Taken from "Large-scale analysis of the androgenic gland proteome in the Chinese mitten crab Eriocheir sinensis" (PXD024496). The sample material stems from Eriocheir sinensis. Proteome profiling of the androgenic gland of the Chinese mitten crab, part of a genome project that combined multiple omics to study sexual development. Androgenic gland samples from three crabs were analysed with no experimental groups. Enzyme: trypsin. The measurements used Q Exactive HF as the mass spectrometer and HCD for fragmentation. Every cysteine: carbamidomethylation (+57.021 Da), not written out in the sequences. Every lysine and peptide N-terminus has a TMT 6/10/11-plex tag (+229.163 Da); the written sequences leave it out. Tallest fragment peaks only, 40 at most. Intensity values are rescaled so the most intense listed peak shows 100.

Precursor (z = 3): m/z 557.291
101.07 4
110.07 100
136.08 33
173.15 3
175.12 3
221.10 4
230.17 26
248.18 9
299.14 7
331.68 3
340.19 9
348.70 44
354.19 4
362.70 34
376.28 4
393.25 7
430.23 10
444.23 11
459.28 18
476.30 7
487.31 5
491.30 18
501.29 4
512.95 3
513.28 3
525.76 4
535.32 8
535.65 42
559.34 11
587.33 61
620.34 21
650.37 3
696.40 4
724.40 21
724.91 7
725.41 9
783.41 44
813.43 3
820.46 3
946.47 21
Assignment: TQQHYYEKD
Confidence: 99%
Other contenders: -
PTMs: only the fixed ones; Calculated monoisotopic mass: 1668.8513 Da; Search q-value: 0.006; Protein: Glycogen phosphorylase, muscle form (PYGM, P00489); Location: 71-79; Precursor neutral mass: 1668.851 Da
Peak annotations: 110.07 [imm H]; 587.33 [b3]; 783.41 [y4]; 362.70 [b4++]; 136.08 [imm Y]; 230.17 [tag ion]; 946.47 [y5]; 620.34 [y3]; 724.40 [b4]; 491.30 [y2]; 459.28 [b2]; 444.23 [b5++]; 559.34 [a3]; 487.31 [EK internal]; 354.19 [b4-NH3++]; 696.40 [a4]; 101.07 [imm Q]; 525.76 [b6++]; 813.43 [YYEK internal]; 650.37 [YEK internal]